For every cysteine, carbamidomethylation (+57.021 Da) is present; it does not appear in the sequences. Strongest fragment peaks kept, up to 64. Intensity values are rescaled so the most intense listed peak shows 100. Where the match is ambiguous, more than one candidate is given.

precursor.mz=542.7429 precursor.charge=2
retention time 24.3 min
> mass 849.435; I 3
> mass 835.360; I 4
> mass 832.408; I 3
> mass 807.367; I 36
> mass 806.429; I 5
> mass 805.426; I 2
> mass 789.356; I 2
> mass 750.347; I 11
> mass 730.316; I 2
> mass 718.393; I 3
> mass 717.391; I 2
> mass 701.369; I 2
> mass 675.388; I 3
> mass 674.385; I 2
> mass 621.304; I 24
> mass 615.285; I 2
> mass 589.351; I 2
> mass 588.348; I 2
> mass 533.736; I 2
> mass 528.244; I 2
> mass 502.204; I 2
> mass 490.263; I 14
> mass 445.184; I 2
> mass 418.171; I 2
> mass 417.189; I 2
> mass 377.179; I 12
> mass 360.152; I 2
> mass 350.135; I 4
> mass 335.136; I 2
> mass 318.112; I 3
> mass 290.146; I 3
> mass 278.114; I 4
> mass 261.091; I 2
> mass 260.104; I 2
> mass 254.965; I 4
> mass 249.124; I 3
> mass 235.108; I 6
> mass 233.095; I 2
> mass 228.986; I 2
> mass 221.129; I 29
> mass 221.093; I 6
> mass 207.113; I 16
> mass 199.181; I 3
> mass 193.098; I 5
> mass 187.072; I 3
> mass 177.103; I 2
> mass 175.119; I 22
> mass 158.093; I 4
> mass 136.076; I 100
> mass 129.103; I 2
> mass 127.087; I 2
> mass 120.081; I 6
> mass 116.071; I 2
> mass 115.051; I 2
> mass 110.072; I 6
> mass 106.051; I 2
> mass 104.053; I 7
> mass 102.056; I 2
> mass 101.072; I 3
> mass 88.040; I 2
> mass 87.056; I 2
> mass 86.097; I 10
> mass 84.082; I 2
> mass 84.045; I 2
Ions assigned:
ion	m/z
y1+	175.119
y2+	290.146
y3+	377.179
y4+	490.263
y5+	621.304
y6+	750.347
y7+	807.367
b2+	115.051
b3+	278.114
b4+	335.136
y1-NH3+	158.093
y3-NH3+	360.152
y7-H2O+	789.356
b3-H2O+	260.104
a2+	87.056
precursor-H2O++	533.736
internal GE	187.072
internal GY-CO	193.098
internal GY	221.093
internal EM-CO	233.095
internal EM	261.091
internal GEM	318.112
internal YGE	350.135
imm(E-H2O)	84.045
imm(L/I)	86.097
imm(D)	88.040
imm(E)	102.056
imm(M)	104.053
imm(Y)	136.076
Peptide: GGYGEMLSDR, near certain
Theoretical neutral mass: 1083.4655 Da
Share of listed intensity explained: 68%
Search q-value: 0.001
Protein: Outer membrane protein beta-barrel domain-containing protein (NITINOP_0731, A0A0S4KRA7)
Measured neutral mass: 1083.471 Da

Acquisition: Taxonomy: Candidatus Nitrospira inopinata. enzyme=trypsin. Recorded with HCD fragmentation (instrument: Q Exactive HF).